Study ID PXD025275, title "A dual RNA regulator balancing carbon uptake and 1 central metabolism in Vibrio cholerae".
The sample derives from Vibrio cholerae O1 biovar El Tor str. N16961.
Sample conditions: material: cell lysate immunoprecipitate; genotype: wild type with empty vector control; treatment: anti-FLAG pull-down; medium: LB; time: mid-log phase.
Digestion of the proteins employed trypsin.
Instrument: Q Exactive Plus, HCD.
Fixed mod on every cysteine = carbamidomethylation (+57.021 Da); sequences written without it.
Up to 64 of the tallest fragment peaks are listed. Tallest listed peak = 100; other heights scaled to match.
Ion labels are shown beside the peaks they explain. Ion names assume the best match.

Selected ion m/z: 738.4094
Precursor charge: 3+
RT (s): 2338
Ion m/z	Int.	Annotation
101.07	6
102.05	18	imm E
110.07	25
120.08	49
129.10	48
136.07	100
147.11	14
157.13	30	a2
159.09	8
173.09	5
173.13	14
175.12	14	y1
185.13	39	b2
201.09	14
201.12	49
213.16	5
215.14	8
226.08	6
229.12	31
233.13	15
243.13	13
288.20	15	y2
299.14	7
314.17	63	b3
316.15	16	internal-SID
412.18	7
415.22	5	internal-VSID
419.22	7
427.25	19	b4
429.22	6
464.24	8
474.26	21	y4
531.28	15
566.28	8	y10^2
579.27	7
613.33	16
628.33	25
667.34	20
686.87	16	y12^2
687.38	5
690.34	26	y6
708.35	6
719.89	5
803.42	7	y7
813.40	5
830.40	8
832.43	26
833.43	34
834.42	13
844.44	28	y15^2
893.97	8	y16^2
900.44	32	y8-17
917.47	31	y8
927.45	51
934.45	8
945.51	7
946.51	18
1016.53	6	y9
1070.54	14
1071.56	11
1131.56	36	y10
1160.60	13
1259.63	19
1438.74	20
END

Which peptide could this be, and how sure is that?
LAELVSIDIKDVNLSEGEIR (99%)

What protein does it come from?
Tyrosine recombinase XerC (xerC, Q9KVL4), residues 158 to 177.